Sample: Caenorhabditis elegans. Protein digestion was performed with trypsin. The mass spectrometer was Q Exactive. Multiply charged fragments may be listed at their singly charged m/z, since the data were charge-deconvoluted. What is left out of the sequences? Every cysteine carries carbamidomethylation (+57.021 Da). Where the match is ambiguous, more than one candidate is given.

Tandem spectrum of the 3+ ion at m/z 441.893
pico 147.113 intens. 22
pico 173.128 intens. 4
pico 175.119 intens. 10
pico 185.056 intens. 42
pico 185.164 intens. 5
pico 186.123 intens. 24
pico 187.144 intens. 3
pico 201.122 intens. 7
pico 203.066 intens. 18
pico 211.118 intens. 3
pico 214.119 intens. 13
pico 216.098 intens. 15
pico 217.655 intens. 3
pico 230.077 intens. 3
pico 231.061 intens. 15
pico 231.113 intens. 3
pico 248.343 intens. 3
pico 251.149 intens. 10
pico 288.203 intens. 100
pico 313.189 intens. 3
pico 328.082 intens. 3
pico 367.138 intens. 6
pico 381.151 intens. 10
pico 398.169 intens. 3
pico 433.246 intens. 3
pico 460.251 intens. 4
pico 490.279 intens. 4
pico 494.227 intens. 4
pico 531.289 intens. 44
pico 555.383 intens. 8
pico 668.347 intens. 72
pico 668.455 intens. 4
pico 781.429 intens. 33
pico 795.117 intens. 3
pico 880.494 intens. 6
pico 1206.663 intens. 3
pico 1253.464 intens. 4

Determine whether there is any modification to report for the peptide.
No modifications to list.

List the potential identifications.
DDNVVLHAGDLR - confident

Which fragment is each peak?
175.119: y1; 186.123: NV-CO internal; 203.066: a2; 214.119: NV internal; 230.077: DN internal; 231.061: b2; 251.149: LH internal; 288.203: y2; 313.189: NVV internal; 381.151: HAGD internal; 460.251: y4; 531.289: y5; 668.347: y6; 781.429: y7; 880.494: y8